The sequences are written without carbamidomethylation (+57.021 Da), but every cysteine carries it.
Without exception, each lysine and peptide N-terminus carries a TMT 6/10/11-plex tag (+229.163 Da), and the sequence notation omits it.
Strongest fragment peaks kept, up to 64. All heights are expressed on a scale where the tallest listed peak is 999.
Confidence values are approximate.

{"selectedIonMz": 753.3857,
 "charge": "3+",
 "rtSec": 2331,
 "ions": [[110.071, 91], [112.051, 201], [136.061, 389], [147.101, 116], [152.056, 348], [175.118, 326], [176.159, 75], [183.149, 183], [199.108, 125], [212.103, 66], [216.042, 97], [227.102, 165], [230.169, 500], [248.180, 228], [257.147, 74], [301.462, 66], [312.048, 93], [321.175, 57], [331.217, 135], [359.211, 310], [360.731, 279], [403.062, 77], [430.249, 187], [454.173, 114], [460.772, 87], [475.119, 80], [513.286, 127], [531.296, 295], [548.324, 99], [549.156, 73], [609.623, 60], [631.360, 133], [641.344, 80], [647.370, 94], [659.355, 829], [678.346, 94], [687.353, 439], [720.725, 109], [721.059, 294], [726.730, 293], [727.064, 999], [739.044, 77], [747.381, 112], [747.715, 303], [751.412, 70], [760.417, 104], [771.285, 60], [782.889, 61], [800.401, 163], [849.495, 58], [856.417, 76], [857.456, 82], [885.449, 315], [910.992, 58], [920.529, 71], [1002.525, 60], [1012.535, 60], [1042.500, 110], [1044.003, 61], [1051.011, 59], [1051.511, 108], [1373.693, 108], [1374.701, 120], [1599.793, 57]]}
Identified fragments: b(4) at 659.36, tag ion at 230.17, y(9)++ at 687.35, y(1) at 175.12, b(6) at 885.45, b(1) at 359.21, precursor-NH3+++ at 747.72, b(3) at 531.30, y(4)++ at 360.73, b(2) at 430.25, PE internal at 227.10, y(11)++ at 800.40, a(1) at 331.22, a(4) at 631.36, b(3)-H2O at 513.29, PE-CO internal at 199.11, y(9) iso1 at 1374.70, PIY[Phospho] internal at 454.17, precursor-H2O+++ at 747.38, precursor-H3PO4+++ at 720.73, y(9) at 1373.69, Imm-Y(ph) at 216.04, y(9)-H2O++ at 678.35, y(6)++ at 460.77, a(6) at 857.46, b(4)-H2O at 641.34, y(6) at 920.53, y(5) at 849.50, y(11) at 1599.79
Assignment: EATQPEPIY[Phospho]AESTKR [99%]
Modified residues: phosphorylation on Y9
Precursor error: -2.0 ppm
Share of listed intensity explained: 54%
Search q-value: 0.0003
Organism: Homo sapiens
Measured neutral mass: 2257.135 Da
Residues whose order the peaks leave open: P5-E6, P7-Y9, S12-K14

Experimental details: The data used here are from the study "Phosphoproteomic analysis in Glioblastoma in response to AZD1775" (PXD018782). Sample organism: Homo sapiens. Proteolysis was carried out with trypsin. How were the ions fragmented? By HCD.